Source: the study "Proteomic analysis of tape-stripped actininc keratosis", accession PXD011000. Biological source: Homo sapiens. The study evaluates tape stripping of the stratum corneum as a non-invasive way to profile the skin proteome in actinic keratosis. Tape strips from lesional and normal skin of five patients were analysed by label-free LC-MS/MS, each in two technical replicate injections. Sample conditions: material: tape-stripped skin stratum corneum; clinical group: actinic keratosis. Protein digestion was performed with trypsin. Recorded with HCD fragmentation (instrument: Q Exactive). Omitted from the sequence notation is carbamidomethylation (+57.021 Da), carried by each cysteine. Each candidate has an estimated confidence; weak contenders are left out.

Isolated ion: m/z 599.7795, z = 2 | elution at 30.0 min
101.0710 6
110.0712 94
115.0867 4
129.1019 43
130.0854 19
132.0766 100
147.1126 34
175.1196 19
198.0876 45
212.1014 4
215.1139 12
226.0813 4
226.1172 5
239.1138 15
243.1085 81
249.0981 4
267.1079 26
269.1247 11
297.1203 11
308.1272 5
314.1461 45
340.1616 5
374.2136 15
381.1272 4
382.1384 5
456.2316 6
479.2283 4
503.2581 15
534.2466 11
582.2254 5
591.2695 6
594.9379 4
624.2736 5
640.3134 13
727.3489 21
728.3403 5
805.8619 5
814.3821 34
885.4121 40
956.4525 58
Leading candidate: GGQAASSHEQAR
ID confidence: 99%
Elemental formula: C46H75N19O19; Mass error: -3.5 ppm; Matched intensity: 63%; Bonds covered: 8 of 11; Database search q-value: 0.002; Source protein: Filaggrin (FLG, P20930); Protein's organism: Homo sapiens; Neutral mass: 1197.544 Da; Peptide ends: one end was not made by the enzyme; Order taken from the database: G1-Q3, Q10-A11
Peak assignments: 101.0710 Q immonium, 110.0712 H immonium, 175.1196 y1, 215.1139 a3, 226.0813 b3-NH3, 239.1138 internal-HE-CO, 243.1085 b3, 249.0981 internal-HE-H2O, 267.1079 internal-HE, 297.1203 b4-NH3, 314.1461 b4, 374.2136 y3, 503.2581 y4, 534.2466 y10-NH3 2+, 591.2695 precursor-NH3 2+, 640.3134 y5, 727.3489 y6, 814.3821 y7, 885.4121 y8, 956.4525 y9